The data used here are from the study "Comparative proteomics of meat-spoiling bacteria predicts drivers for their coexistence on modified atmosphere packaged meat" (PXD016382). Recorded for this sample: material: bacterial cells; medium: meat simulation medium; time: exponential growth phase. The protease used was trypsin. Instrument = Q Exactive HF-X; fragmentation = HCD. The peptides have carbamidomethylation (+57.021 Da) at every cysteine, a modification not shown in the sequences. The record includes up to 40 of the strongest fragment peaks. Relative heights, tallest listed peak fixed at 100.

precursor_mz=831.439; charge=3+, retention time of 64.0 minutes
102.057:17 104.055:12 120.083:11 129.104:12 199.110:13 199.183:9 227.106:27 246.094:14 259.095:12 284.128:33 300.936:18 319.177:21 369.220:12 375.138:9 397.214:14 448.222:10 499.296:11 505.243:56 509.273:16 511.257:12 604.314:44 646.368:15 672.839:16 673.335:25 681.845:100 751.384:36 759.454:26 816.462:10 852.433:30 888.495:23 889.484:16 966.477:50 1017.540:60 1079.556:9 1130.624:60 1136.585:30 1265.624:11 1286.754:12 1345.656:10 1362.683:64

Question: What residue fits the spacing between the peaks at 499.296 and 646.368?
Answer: The spacing of 147.072 matches phenylalanine (F), whose residue mass is 147.068.

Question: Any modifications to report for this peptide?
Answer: Modifications to report: none.

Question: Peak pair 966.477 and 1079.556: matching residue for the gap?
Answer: Gap of 113.079 observed, consistent with residue mass 113.084 for leucine or isoleucine (L/I).

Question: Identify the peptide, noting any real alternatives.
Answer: AGLKEFIEELPEGLNTFVGESGR - 0.99

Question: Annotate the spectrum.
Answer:
319.177: y3
448.222: y4
505.243: y5
604.314: y6
751.384: y7
852.433: y8
966.477: y9
1079.556: y10
1136.585: y11
1265.624: y12
1362.683: y13
681.845: y13^2
499.296: b5
646.368: b6
759.454: b7
888.495: b8
1017.540: b9
509.273: b9^2
1130.624: b10
1345.656: y13-17
672.839: y13-18^2
673.335: y13-17^2
199.110: int(PE-28)
227.106: int(PE)
259.095: int(EE)
284.128: int(PEG)
397.214: int(LPEG)
511.257: int(PEGLN)
102.057: Imm-E
120.083: Imm-F

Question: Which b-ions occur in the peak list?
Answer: b5, b6, b7, b8, b9 and b10.